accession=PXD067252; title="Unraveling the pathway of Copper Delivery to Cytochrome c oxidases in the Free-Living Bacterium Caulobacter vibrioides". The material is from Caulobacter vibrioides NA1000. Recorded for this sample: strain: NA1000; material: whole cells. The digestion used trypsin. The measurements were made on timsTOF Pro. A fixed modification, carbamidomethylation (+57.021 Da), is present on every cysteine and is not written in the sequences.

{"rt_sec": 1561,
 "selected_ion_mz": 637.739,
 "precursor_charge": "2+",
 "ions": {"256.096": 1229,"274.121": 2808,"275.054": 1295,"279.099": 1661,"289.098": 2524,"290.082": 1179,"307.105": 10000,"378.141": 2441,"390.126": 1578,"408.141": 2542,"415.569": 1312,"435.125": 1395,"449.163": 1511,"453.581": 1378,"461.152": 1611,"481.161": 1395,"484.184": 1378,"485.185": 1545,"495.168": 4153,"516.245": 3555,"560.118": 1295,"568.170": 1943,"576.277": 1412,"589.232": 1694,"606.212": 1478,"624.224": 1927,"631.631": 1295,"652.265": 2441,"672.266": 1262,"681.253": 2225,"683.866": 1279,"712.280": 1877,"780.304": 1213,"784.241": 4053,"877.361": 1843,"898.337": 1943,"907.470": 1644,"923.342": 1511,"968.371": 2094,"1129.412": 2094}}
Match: TDYDECLACQ (prob. 0.99)
Calculated monoisotopic mass: 1273.4591 Da
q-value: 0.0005
Protein match: Ribonucleoside-diphosphate reductase (CCNA_03607, A0A0H3CC10)
Taxon: Caulobacter vibrioides
Precursor neutral mass: 1273.463 Da
Order taken from the database: T1-D4, E5-C6, C9-Q10
Fragment annotation: 307.105 y2 | 378.141 y3 | 780.304 y6 | 495.168 b4 | 784.241 b6 | 968.371 b8 | 289.098 y2-H2O | 290.082 y2-NH3 | 606.212 b5-H2O | 390.126 internal-YDE-H2O | 408.141 internal-YDE | 568.170 internal-YDEC